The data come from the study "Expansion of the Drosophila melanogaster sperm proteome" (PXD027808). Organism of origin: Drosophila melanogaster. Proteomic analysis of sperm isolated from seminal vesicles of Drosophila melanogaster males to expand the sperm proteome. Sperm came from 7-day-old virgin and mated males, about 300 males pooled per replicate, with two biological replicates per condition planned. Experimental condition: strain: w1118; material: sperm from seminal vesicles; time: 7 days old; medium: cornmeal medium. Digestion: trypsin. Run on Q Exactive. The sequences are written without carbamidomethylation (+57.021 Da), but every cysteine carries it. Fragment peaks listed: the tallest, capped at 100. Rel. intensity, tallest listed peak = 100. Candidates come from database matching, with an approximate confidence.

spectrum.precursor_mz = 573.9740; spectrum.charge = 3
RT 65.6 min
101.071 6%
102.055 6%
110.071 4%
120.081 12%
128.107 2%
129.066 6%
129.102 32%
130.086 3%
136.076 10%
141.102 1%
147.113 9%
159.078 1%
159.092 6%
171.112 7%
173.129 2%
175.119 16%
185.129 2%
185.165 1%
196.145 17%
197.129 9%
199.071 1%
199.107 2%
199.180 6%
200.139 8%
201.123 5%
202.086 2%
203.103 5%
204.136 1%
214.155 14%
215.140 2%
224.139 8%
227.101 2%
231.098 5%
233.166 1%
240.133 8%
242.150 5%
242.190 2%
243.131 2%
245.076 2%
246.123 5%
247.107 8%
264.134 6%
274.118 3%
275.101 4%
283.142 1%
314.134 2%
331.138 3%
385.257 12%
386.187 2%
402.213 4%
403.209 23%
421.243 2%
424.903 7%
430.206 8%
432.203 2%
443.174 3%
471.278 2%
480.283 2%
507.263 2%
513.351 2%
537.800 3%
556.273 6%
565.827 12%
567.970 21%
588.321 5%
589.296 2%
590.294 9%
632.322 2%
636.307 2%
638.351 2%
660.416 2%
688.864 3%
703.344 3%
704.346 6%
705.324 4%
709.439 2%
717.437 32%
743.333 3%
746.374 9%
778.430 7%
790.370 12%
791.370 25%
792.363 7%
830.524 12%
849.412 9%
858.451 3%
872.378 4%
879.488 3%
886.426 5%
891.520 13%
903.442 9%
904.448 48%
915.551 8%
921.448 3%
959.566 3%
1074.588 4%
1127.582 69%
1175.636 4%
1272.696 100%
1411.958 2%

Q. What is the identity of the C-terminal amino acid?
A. Residue: arginine (R).

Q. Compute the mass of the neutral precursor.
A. Evaluating 3 × (m/z − 1.00728) gives 1718.900 Da.

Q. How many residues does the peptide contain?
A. 15 residues long.

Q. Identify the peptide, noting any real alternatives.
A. QYGVPTDELGFKPIR - confident, 99%

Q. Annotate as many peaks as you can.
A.
* 101.071 = a1+
* 102.055 = E immonium
* 120.081 = F immonium
* 136.076 = Y immonium
* 175.119 = y1+
* 264.134 = a2+
* 274.118 = b2-H2O+
* 275.101 = b2-NH3+
* 314.134 = int PTD
* 331.138 = b3-H2O+
* 385.257 = y3+
* 430.206 = b4-H2O+
* 443.174 = int PTDE
* 471.278 = y8-H2O++
* 480.283 = y8++
* 513.351 = y4+
* 537.800 = y9++
* 567.970 = parent-H2O+++
* 588.321 = y10++
* 660.416 = y5+
* 717.437 = y6+
* 743.333 = b7-H2O+
* 830.524 = y7+
* 872.378 = b8-H2O+
* 959.566 = y8+
* 1074.588 = y9+
* 1175.636 = y10+
* 1272.696 = y11+

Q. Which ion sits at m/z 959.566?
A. The annotation at m/z 959.566 is y8+, which stands for the last 8 residues (ELGFKPIR), charge 1+.

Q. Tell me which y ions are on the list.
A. y1, y3, y4, y5, y6, y7, y8, y9, y10 and y11.